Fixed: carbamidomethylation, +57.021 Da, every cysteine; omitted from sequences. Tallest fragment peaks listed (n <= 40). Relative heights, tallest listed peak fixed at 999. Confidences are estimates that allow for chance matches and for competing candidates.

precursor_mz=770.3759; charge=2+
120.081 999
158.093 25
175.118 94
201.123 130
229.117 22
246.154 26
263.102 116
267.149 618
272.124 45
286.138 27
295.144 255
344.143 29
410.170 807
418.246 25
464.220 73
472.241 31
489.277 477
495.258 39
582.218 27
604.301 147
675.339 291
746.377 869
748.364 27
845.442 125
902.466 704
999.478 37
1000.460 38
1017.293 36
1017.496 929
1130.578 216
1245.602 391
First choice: FFDIDGVAADAATAR
Confidence in the match: very high
PTMs: none; Monoisotopic mass: 1538.7365 Da; Share of listed intensity explained: 97%; Protein: Sulfurtransferase (CHLRE_13g607050v5, A0A2K3D1J4); Location: 91-105; Order not shown by the fragments: A11-T13
Ion assignments:
120.081 999 immonium F
158.093 25 y1-NH3
175.118 94 y1
201.123 130 internal DI-CO
229.117 22 internal DI
246.154 26 y2
263.102 116 internal FD
267.149 618 a2
272.124 45 internal DGV
286.138 27 internal IDG
295.144 255 b2
344.143 29 internal DID
410.170 807 b3
418.246 25 ?
464.220 73 ?
472.241 31 ?
489.277 477 y5
495.258 39 ?
582.218 27 ?
604.301 147 y6
675.339 291 y7
746.377 869 y8
748.364 27 ?
845.442 125 y9
902.466 704 y10
999.478 37 y11-H2O
1000.460 38 y11-NH3
1017.293 36 ?
1017.496 929 y11
1130.578 216 y12
1245.602 391 y13

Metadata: The sample comes from Chlamydomonas reinhardtii. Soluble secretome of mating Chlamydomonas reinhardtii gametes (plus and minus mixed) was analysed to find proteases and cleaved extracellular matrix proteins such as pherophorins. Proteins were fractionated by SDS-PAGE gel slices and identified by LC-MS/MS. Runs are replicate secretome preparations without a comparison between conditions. The sample: material: soluble secretome of mating gametes; extract: SDS-PAGE gel slice, tryptic digest. Proteins were digested with trypsin. Source instrument: Orbitrap Fusion.